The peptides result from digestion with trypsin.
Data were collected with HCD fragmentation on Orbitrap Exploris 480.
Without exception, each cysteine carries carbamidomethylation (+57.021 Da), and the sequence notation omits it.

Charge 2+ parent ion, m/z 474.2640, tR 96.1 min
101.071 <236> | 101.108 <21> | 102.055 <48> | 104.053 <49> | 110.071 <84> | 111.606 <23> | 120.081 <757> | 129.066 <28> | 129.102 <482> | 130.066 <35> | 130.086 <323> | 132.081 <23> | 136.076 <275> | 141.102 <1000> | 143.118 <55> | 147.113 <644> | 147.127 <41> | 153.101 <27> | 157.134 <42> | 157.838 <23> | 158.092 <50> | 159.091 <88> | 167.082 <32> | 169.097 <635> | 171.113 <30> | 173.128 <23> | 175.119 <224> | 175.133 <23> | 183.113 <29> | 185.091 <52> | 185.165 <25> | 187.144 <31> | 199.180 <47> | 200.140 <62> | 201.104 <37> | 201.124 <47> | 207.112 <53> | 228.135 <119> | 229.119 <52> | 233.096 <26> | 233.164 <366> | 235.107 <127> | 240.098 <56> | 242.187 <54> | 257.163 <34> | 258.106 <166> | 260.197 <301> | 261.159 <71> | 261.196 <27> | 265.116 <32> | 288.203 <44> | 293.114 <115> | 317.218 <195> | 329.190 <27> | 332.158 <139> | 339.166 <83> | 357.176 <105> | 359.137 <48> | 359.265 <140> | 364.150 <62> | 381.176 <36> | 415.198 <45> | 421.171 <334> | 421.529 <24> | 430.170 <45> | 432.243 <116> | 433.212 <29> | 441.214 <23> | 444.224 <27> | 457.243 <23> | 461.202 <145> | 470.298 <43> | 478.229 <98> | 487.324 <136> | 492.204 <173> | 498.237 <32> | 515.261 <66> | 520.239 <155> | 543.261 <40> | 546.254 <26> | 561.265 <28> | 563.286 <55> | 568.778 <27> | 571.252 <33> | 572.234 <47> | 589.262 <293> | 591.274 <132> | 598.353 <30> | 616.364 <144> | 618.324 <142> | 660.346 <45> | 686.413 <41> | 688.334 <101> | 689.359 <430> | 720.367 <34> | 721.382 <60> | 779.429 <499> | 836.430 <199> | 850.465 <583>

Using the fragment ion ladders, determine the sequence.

The neutral mass calculated from the precursor m/z 474.2640 and charge 2+ is 946.513 Da.

y series, read from the C-terminus, beginning at water plus a proton (19.018):
y1 147.113: +128.095 = K
y2 260.197: +113.084 = L/I
y3 359.265: +99.068 = V
y4 487.324: +128.059 = Q
y5 616.364: +129.040 = E
y6 779.429: +163.065 = Y
y7 850.465: +71.036 = A
Beyond the last y ion, up to the whole peptide (MH+): 97.06 = P

Starting from a proton (1.007), the b series reads from the N-terminus:
b2 169.097: +168.090 = a gap (could be A + P, in either order)
b3 332.158: +163.061 = Y
b4 461.202: +129.044 = E
b5 589.262: +128.060 = Q
b6 688.334: +99.072 = V
MH+ minus water minus the last b ion: 241.18 = a gap (could be K + L/I, in either order)

This spectrum was matched to PAYEQVLK, which has a computed mass of 946.512 Da. The ladders do not distinguish L from I.

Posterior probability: 0.99
Interpreted peaks: 141.102: a2, 147.113: y1, 169.097: b2, 850.465: y7, 779.429: y6, 129.102: y1-H2O, 421.171: int YEQ, 130.086: y1-NH3, 260.197: y2, 589.262: b5, 136.076: imm. Y, 101.071: imm. Q, 258.106: int EQ, 520.239: int YEQV, 461.202: b4, 616.364: y5, 359.265: y3, 332.158: b3, 487.324: y4, 235.107: int AY, 228.135: int QV, 293.114: int YE, 357.176: int EQV, 688.334: b6, 339.166: int EQV-H2O, 364.150: int AYE, 200.140: int QV-CO, 240.098: int EQ-H2O, 242.187: y2-H2O, 207.112: int AY-CO, 102.055: imm. E, 572.234: b5-NH3, 470.298: y4-NH3, 571.252: b5-H2O, 265.116: int YE-CO, 598.353: y5-H2O, 561.265: a5, 101.108: imm. K